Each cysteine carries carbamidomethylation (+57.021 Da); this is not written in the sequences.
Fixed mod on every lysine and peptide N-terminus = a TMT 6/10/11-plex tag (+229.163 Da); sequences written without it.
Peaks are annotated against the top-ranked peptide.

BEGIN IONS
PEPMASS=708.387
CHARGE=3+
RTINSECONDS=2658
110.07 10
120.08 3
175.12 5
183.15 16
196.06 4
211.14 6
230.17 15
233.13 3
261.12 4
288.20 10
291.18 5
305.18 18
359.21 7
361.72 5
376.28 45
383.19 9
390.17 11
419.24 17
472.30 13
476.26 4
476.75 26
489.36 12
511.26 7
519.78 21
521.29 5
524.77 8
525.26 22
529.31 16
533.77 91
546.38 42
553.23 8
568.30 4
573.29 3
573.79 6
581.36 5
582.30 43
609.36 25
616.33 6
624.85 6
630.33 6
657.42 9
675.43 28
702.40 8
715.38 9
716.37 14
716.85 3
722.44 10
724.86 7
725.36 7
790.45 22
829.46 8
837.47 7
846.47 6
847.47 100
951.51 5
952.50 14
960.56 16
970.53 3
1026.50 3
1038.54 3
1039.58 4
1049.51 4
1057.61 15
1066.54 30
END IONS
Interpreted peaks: y1+ = 376.28, y2+ = 489.36, y3+ = 546.38, y4+ = 675.43, y5+ = 790.45, y6+ = 847.47, y7+ = 960.56, y8+ = 1057.61, y8++ = 529.31, b1+ = 359.21, b2+ = 472.30, b3+ = 609.36, b3++ = 305.18, b4+ = 722.44, b4++ = 361.72, b5+ = 837.47, b5++ = 419.24, b6+ = 952.50, b6++ = 476.75, b7+ = 1066.54, b7++ = 533.77, b8++ = 582.30, b11++ = 724.86, y4-H2O+ = 657.42, y6-H2O+ = 829.46, b7-NH3+ = 1049.51, b7-H2O++ = 524.77, b7-NH3++ = 525.26, b8-H2O++ = 573.29, b8-NH3++ = 573.79, b9-NH3++ = 630.33, a3+ = 581.36, a7+ = 1038.54, internal PL-CO = 183.15, internal PL = 211.14, internal PLGD = 383.19, imm. H = 110.07, cleaved tag = 230.17, b11++ M+1 = 725.36
First choice: ELHLN(deam)DNPLGDEGLK 0.99
Modifications: deamidation on N5
Cleavages seen: 14 of 14
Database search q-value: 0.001
Taxon: Rattus norvegicus
Measured neutral mass: 2122.139 Da

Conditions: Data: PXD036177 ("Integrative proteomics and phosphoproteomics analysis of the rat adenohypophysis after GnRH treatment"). The sample comes from Rattus norvegicus. Experimental condition: material: adenohypophysis; multiplexed conditions: negative control and GnRH (gonadorelin) treated. Proteolysis: trypsin. The mass spectrometer used was Q Exactive HF, with HCD as the fragmentation method.